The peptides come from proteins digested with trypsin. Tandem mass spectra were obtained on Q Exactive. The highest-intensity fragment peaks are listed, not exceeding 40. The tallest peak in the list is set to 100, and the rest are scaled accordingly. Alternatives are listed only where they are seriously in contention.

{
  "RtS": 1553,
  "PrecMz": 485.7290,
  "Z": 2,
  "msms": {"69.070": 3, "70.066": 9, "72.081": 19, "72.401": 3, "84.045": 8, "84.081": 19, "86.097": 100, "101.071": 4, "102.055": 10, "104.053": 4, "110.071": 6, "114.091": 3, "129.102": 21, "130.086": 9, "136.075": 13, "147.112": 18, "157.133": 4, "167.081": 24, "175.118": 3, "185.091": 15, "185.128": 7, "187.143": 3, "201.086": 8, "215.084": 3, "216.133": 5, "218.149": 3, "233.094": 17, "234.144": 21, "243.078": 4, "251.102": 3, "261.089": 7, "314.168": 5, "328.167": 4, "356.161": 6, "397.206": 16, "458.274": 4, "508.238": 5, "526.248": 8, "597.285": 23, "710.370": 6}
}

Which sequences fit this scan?
EMIAEYSK
Conf.: secure, 99%

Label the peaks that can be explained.
84.045 is imm(E-H2O), 84.081 is imm(K-NH3), 86.097 is imm(L/I), 102.055 is a_1, 104.053 is imm(M), 129.102 is y_1-H2O, 130.086 is y_1-NH3, 136.075 is imm(Y), 147.112 is y_1, 157.133 is int(IA-CO), 185.128 is int(IA), 201.086 is int(AE), 216.133 is y_2-H2O, 233.094 is a_2, 234.144 is y_2, 243.078 is b_2-H2O, 251.102 is int(YS), 261.089 is b_2, 314.168 is int(IAE), 356.161 is b_3-H2O, 397.206 is y_3, 508.238 is y_4-H2O, 526.248 is y_4, 597.285 is y_5, 710.370 is y_6

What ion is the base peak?
The m/z 86.097 peak is imm(L/I), meaning the immonium ion of leucine or isoleucine.

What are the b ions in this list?
b2.

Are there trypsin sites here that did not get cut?
Zero.

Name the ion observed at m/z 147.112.
Ion y_1 is the peak at m/z 147.112: the last residue (K), charge 1+.